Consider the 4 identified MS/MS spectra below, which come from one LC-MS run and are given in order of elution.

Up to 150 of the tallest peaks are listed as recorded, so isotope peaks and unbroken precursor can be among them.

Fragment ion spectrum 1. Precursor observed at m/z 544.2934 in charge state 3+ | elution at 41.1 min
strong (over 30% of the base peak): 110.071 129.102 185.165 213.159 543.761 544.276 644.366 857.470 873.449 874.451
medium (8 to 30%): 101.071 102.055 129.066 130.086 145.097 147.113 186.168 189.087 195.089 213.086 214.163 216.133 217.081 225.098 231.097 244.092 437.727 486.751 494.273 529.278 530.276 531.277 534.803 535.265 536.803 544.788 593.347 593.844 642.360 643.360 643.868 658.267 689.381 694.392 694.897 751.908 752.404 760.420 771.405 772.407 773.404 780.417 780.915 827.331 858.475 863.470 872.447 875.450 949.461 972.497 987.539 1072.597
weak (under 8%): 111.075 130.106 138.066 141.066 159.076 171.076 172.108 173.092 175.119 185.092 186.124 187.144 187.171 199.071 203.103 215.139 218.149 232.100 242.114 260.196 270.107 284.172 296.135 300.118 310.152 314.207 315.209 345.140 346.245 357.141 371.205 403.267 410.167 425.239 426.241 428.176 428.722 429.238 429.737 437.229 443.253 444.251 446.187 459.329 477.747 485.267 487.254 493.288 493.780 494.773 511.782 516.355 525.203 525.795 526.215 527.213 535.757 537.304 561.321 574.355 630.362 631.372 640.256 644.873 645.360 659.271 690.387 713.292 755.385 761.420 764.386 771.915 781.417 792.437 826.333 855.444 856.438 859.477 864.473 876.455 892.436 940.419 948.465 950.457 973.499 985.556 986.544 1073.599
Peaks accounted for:
y1 +K: 147.11
y4 +AGK: 403.27
y5 +I: 516.36
y7 +ED: 760.42
y8 +P: 857.47
y8²⁺: 429.24
y9²⁺ +K: 493.29
y10 +S: 1072.60
y10²⁺: 536.80
y11²⁺ +I: 593.35
y12²⁺ +T: 643.87
y13²⁺ +T: 694.39
y14²⁺ +D: 751.91
y15²⁺ +G: 780.42
b2 +AG: 129.07
b3 +D: 244.09
b4 +T: 345.14
b5 +T: 446.19
y1-H2O: 129.10
y1-NH3: 130.09
y15-H2O²⁺: 771.41
b5-H2O: 428.18
a2: 101.07
Imm-E: 102.06
y1-H2O M+1: 130.11
y8²⁺ M+1: 429.74
y10²⁺ M+1: 537.30
y11²⁺ M+1: 593.84
y13²⁺ M+1: 694.90
y14²⁺ M+1: 752.40
y7 M+1: 761.42
y15²⁺ M+1: 780.92
y15²⁺ M+2: 781.42
y8 M+1: 858.48
y8 M+2: 859.48
y10 M+1: 1073.60
Proposed peptides: {"AGDTTISKPEDIAGKK": 0.99}
Formula: C69H119N19O26; Calculated monoisotopic mass: 1629.8574 Da; Precursor error: +0.6 ppm; Precursor neutral mass: 1629.858 Da
Looks chimeric with: VLTEISASHK (2+), giving b2 213.16, y2 284.17, b3 314.21, y3 371.21, b4 443.25, y6 642.36, y8 872.45

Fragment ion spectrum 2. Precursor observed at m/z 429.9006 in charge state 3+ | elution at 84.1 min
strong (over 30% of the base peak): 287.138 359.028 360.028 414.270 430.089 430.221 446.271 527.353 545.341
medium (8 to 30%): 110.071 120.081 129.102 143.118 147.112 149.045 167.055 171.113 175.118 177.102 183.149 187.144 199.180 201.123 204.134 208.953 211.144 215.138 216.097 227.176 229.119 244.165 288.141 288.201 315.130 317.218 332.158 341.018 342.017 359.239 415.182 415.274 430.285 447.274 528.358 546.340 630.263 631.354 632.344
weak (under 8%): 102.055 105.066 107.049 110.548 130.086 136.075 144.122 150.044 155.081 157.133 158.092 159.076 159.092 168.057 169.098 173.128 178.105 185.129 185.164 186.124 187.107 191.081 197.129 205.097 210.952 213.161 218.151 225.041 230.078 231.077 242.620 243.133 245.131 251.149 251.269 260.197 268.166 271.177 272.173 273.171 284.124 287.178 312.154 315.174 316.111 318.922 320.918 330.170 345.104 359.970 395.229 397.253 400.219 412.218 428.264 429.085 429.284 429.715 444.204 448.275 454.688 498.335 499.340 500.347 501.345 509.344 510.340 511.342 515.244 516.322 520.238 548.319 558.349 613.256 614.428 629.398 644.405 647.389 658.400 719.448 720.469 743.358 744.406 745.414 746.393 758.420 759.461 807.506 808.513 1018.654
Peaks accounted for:
y1 +R: 175.12
y2 +I: 288.20
y3 +A: 359.24
y4 +S: 446.27
y5 +V: 545.34
y5²⁺: 273.17
b2 +SQ: 216.10
b4 +VE: 444.20
b5 +A: 515.24
b6 +D: 630.26
b7 +I: 743.36
y1-NH3: 158.09
y2-NH3: 271.18
y4-H2O: 428.26
int(EAD): 316.11
int(VEAD): 415.18
Imm-E: 102.06
y4 M+1: 447.27
y4 M+2: 448.28
y5 M+1: 546.34
Proposed peptides: {"SQVEADIVSAIR": 0.99}
Formula: C54H94N16O20; Calculated monoisotopic mass: 1286.6830 Da; Precursor error: -2.4 ppm; Precursor neutral mass: 1286.680 Da
Looks chimeric with: AVPPISPIIHIK (3+), giving y1 147.11, b2 171.11, y2 260.20, b3 268.17, y3 397.25, y4 510.34, y6 720.47, y7 807.51

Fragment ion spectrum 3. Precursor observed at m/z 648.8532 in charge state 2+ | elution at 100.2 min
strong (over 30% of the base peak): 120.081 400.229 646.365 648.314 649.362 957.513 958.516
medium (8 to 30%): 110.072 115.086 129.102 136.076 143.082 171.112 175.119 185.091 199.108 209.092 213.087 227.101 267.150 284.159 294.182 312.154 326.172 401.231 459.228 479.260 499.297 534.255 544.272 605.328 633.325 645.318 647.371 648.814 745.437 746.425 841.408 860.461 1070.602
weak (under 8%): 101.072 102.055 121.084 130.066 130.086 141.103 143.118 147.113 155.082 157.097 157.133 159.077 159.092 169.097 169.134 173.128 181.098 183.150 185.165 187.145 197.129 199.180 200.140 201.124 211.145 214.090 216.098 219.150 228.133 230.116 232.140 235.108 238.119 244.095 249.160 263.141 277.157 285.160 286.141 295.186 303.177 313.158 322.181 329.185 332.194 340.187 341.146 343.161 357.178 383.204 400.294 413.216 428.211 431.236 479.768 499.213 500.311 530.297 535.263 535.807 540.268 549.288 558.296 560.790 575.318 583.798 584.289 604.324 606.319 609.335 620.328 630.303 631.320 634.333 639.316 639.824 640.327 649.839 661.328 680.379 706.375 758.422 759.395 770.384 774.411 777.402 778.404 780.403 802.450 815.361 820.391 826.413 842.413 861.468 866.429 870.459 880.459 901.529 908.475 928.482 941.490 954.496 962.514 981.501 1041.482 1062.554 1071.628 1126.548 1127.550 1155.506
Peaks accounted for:
y1 +R: 175.12
y2 +G: 232.14
y3 +A: 303.18
y4 +P: 400.23
y5 +V: 499.30
y6 +F: 646.37
y7 +V: 745.44
y8 +D: 860.46
y9 +P: 957.51
y9²⁺: 479.26
y10 +L: 1070.60
y10²⁺: 535.81
b2 +EP: 227.10
b3 +L: 340.19
y4-NH3: 383.20
y11-H2O²⁺: 575.32
b2-H2O: 209.09
b5-H2O: 534.26
b6-H2O: 633.33
a1: 102.06
a2: 199.11
int(PA-CO): 141.10
int(PA): 169.10
int(VP-CO): 169.13
int(PL-CO): 183.15
int(PD-CO): 185.09
int(VP): 197.13
int(PL): 211.15
int(PD): 213.09
int(PDV): 312.15
int(LPD): 326.17
Imm-F: 120.08
Imm-F M+1: 121.08
int(PD) M+1: 214.09
int(PDV) M+1: 313.16
y4 M+1: 401.23
b5-H2O M+1: 535.26
b6-H2O M+1: 634.33
y6 M+1: 647.37
y8 M+1: 861.47
y9 M+1: 958.52
Proposed peptides: {"EPLPDVFVPAGR": 0.99}
Formula: C60H93N15O17; Calculated monoisotopic mass: 1295.6874 Da; Precursor error: +3.4 ppm; Precursor neutral mass: 1295.692 Da

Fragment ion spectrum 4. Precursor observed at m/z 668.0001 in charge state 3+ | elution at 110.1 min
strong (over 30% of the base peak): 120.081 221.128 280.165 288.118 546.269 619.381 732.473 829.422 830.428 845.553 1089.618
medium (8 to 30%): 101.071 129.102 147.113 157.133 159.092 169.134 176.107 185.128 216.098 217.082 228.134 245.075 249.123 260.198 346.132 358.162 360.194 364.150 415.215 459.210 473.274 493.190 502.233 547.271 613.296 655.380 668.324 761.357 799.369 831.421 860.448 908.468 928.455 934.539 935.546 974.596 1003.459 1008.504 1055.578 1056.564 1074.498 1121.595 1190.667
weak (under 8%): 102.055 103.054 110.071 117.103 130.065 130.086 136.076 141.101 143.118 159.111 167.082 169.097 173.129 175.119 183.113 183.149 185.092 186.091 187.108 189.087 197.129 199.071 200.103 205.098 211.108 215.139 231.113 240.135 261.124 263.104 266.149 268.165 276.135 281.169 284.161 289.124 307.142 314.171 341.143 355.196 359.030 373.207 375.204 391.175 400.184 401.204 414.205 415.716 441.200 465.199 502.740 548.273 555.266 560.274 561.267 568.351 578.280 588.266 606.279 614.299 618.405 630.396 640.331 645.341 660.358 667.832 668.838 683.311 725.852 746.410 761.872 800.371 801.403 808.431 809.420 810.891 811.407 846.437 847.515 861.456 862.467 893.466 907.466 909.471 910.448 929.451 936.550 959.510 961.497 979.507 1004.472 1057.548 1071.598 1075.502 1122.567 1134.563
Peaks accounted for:
y1 +K: 147.11
y2 +C(+57.02): 307.14
y5 +PAA: 546.27
y6 +V: 645.34
y8 +PS: 829.42
y8²⁺: 415.22
y11 +GAV: 1056.56
b2 +VQ: 228.13
b4 +GD: 400.18
b7 +AAA: 613.30
b8 +W: 799.37
b10 +FG: 1003.46
b11 +A: 1074.50
y1-H2O: 129.10
y1-NH3: 130.09
y8-H2O: 811.41
b2-NH3: 211.11
int(PAA): 240.14
int(VPS-H2O): 266.15
int(AVP): 268.17
int(FGA): 276.14
int(VPS): 284.16
int(AVPS): 355.20
int(FGAV): 375.20
int(WFG): 391.18
Imm-Q: 101.07
Imm-F: 120.08
Imm-W: 159.09
y8²⁺ M+1: 415.72
y5 M+1: 547.27
y5 M+2: 548.27
b7 M+1: 614.30
b8 M+1: 800.37
y8 M+1: 830.43
b11 M+1: 1075.50
Proposed peptides: {"VQGDAAAWFGAVPSVPAAC(+57.02)K": 0.99}
Formula: C90H136N24O26S; Calculated monoisotopic mass: 2000.9778 Da; Precursor error: +0.3 ppm; Precursor neutral mass: 2000.978 Da

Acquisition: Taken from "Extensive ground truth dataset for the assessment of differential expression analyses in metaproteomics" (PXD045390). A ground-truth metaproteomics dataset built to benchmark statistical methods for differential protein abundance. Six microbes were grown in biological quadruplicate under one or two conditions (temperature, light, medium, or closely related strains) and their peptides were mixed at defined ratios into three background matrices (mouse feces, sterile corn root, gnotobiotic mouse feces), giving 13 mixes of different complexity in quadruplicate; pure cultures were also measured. Digest: trypsin. Fragmentation: HCD; instrument: Orbitrap Exploris 480.